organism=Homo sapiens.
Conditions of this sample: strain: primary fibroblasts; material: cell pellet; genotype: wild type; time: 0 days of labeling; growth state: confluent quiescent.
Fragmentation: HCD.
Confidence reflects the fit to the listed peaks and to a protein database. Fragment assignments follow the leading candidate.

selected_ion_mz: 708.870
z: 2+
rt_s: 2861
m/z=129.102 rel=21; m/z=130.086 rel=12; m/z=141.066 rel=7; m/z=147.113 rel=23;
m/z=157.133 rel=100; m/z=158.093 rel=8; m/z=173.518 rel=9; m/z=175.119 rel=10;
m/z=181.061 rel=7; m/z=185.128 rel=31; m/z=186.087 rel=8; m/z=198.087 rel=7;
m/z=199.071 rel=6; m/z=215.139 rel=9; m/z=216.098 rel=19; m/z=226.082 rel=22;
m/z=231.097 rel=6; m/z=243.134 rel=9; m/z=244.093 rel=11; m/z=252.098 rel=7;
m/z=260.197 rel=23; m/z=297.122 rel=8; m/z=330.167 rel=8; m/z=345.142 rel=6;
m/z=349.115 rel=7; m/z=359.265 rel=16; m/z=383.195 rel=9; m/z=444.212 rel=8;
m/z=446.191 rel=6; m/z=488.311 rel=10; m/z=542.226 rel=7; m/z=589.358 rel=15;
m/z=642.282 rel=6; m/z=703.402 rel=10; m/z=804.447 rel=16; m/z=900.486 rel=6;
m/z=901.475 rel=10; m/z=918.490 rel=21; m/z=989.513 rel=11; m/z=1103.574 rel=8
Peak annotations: 147.113 (y1) | 260.197 (y2) | 359.265 (y3) | 488.311 (y4) | 589.358 (y5) | 703.402 (y6) | 804.447 (y7) | 918.490 (y8) | 989.513 (y9) | 1103.574 (y10) | 185.128 (b2) | 129.102 (y1-H2O) | 130.086 (y1-NH3) | 900.486 (y8-H2O) | 901.475 (y8-NH3) | 157.133 (a2) | 158.093 (internal-NA-CO) | 186.087 (internal-NA) | 198.087 (internal-NT-H2O) | 215.139 (internal-LE-CO) | 216.098 (internal-NT) | 226.082 (internal-EN-H2O) | 231.097 (internal-TE) | 243.134 (internal-LE) | 244.093 (internal-EN) | 330.167 (internal-TEV) | 345.142 (internal-NTE) | 444.212 (internal-NTEV) | 446.191 (internal-TNTE)
Candidate: ALENANTNTEVLK (prob. 99%)
Modifications: none
Calculated monoisotopic mass: 1415.7256 Da
Intensity explained: 85%
Bond coverage: 11 of 12
Observed mass: 1415.725 Da
Order not fixed by the main ion series: A1-L2